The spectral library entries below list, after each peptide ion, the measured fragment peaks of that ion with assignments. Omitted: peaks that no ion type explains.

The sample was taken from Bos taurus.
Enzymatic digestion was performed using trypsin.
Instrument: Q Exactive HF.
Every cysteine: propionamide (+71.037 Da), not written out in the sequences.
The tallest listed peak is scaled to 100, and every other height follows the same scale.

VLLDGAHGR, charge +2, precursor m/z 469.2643
- 72.08=42 "imm(V)"
- 86.10=63 "imm(L/I)"
- 101.07=2 "int. GA-CO"
- 110.07=2 "imm(H)"
- 112.09=1 "imm(R-NH3)"
- 129.07=3 "int. GA"
- 175.12=5 "y1"
- 185.16=100 "a2"
- 199.18=10 "int. LL-CO"
- 201.12=2 "int. LD-CO"
- 213.16=69 "b2"
- 227.17=4 "int. LL"
- 229.12=3 "int. LD"
- 232.14=7 "y2"
- 249.13=10 "y5^2+"
- 286.14=2 "int. LDG"
- 306.65=10 "y6^2+"
- 326.25=1 "b3"
- 342.20=3 "int. LLD"
- 354.18=6 "y7-H2O^2+"
- 363.19=36 "y7^2+"
- 369.20=12 "y3"
- 410.72=2 "y8-H2O^2+"
- 419.73=20 "y8^2+"
- 440.23=4 "y4"
- 460.26=2 "precursor-H2O^2+"
- 480.23=2 "y5-NH3"
- 497.26=42 "y5"
- 595.26=1 "y6-NH3"
- 612.28=49 "y6"
- 707.36=3 "y7-H2O"
- 708.35=2 "y7-NH3"
- 725.37=59 "y7"
- 838.46=5 "y8"
Reliability: 0.99

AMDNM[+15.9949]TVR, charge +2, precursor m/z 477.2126
- 88.04=10 "imm(D)"
- 104.05=28 "imm(M)"
- 175.09=100 "a2"
- 175.12=28 "y1"
- 203.08=27 "b2"
- 375.23=12 "y3"
- 522.27=11 "y4"
- 572.32=19 "y5-CH4SO"
- 636.31=17 "y5"
- 687.34=57 "y6-CH4SO"
- 751.34=51 "y6"
Reliability: 0.99